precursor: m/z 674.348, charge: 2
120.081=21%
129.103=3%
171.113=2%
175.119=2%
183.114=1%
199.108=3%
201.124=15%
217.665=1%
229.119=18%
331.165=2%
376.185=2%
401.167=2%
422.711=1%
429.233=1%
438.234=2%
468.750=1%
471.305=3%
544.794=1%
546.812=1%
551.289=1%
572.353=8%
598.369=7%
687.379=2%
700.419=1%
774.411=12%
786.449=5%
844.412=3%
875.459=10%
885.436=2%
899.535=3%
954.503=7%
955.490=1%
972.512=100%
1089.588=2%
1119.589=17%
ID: DLFPTSDTPRAK (confidence 99%)
Mods: none
Monoisotopic mass: 1346.6830 Da
Intensity explained: 88%
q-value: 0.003
Protein match: RNA polymerase II-associated protein 3 (RPAP3, Q9H6T3)
Location: 484-495
Organism: Homo sapiens
Observed mass: 1346.681 Da
Fragment annotation: 120.081: immonium F; 129.103: y1-H2O; 171.113: internal PT-CO; 199.108: internal PT; 201.124: a2; 229.119: b2; 376.185: b3; 401.167: internal PTSD; 429.233: y8-H2O^2; 438.234: y8^2; 471.305: y4; 551.289: y10-H2O^2; 572.353: y5; 687.379: y6; 774.411: y7; 875.459: y8; 954.503: y9-H2O; 955.490: y9-NH3; 972.512: y9; 1119.589: y10

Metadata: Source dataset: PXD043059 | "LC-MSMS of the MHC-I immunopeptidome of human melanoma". Organism of origin: Homo sapiens. Conditions of this sample: extract: MHC class I immunoprecipitated peptides. Digestion: none; peptides measured without protease treatment. Spectrometer: orbitrap.